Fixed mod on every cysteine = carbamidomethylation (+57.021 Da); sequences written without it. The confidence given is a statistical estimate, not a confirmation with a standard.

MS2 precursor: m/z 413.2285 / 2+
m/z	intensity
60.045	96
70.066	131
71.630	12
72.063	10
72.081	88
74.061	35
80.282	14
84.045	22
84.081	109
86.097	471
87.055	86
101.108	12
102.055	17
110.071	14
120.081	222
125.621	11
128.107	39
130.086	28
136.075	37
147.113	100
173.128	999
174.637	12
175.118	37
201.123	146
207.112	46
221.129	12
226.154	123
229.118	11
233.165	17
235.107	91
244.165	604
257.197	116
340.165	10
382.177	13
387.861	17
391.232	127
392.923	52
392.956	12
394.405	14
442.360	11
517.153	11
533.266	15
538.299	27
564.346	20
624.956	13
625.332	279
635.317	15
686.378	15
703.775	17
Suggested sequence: SLSFFPK
How sure: 50%
Not ruled out: SISFFPK (confidence 50%)
Observed mass: 824.442 Da
Peaks accounted for (first sequence):
| m/z | ion |
|---|---|
| 173.13 | a2 |
| 244.17 | y2 |
| 86.10 | immonium L/I |
| 625.33 | y5 |
| 120.08 | immonium F |
| 201.12 | b2 |
| 70.07 | immonium P |
| 391.23 | y3 |
| 226.15 | y2-18 |
| 84.08 | immonium K-17 |
| 147.11 | y1 |
| 60.05 | a1 |
| 235.11 | int(SF) |
| 207.11 | int(SF-28) |
| 130.09 | y1-17 |
| 538.30 | y4 |
| 382.18 | int(SFF) |
| 101.11 | immonium K |

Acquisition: The sample under study is from Schistosoma mansoni. Experimental condition: material: esophageal fragment of adult worm; time: adult, 45 days after mouse infection. Proteolytic enzyme: trypsin. Instrument for these spectra: Q Exactive HF.